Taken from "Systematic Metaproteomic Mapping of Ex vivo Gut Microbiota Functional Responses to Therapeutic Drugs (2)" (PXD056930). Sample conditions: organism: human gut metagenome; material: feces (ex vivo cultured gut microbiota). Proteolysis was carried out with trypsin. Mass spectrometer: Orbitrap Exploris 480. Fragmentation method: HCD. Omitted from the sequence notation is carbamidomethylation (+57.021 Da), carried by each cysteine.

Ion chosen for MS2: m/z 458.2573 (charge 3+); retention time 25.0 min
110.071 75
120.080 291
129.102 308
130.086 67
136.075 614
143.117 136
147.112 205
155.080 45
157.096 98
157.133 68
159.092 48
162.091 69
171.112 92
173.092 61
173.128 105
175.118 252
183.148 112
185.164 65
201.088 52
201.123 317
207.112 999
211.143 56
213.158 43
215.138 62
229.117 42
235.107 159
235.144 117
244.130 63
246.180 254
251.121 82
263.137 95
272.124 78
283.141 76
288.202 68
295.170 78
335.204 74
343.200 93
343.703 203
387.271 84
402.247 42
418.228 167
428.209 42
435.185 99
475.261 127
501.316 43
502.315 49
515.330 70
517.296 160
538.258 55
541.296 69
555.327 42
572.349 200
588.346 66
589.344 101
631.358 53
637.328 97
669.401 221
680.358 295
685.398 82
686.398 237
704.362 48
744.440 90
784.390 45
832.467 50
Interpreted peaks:
  136.075 Y immonium
  157.096 a2
  175.118 y1
  272.124 a3
  283.141 int. PGQ
  288.202 y2
  335.204 y6++
  387.271 y3
  428.209 b4
  515.330 y4
  541.296 b5
  555.327 y5-NH3
  572.349 y5
  669.401 y6
  704.362 b6
  784.390 b7-NH3
  832.467 y7
Likeliest peptide: SPDKIYPGQVLR 0.99
Elemental formula: C62H101N17O18
Monoisotopic mass: 1371.7510 Da
Error: -0.7 ppm
Explained intensity: 26%
Bonds covered: 8 of 11
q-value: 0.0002
Observed mass: 1371.750 Da
Residues whose order the peaks leave open: S1-K4